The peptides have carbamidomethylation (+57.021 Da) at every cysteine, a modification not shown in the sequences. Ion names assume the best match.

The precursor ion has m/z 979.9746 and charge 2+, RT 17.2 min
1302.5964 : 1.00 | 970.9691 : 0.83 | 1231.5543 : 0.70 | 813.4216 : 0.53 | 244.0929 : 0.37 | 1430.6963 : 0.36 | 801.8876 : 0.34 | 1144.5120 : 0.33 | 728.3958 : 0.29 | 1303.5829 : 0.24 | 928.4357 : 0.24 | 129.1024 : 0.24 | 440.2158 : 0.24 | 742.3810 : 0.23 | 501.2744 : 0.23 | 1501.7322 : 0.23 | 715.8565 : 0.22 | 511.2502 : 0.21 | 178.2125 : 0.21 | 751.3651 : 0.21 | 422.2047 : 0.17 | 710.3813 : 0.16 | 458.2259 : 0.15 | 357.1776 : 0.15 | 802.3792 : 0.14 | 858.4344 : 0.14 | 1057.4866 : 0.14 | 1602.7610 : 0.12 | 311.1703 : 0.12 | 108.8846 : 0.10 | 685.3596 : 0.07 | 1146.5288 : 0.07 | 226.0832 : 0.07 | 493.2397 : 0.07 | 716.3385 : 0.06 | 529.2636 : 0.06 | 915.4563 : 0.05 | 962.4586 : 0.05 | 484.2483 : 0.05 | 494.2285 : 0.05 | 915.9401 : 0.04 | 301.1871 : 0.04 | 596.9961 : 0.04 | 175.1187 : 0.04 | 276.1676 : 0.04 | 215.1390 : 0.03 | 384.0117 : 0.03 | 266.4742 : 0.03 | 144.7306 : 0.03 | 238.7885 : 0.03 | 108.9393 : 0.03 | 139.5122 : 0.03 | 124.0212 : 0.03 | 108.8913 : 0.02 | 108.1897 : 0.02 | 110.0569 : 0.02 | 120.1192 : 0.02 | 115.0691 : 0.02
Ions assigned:
175.12	y1 +R
276.17	y2 +T
501.27	y4 +PQ
685.36	y6 +PS
742.38	y7 +G
813.42	y8 +A
928.44	y9 +D
1057.49	y10 +E
1144.51	y11 +S
1231.55	y12 +S
1302.60	y13 +A
1430.70	y14 +K
715.86	y14²⁺
1501.73	y15 +A
751.37	y15²⁺
1602.76	y16 +T
801.89	y16²⁺
858.43	y17²⁺ +I
915.46	y18²⁺ +N
244.09	b2 +EN
357.18	b3 +I
458.23	b4 +T
529.26	b5 +A
728.40	b7 +KA
1146.53	b11
484.25	y4-NH3
226.08	b2-H2O
440.22	b4-H2O
511.25	b5-H2O
710.38	b7-H2O
970.97	precursor-H2O²⁺
215.14	internal-IT
301.19	internal-TAK
802.38	y16²⁺ M+1
1303.58	y13 M+1
Sequence: ENITAKASSEDAGPSPQTR
Reliability: near certain, 99%
Next best: n/a
Mods: none
Monoisotopic mass: 1957.9341 Da
Observed mass: 1957.935 Da
Order taken from the database: P14-S15, P16-Q17

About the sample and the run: Instrument = Orbitrap Fusion ETD; fragmentation = HCD. Source: synthetic peptides.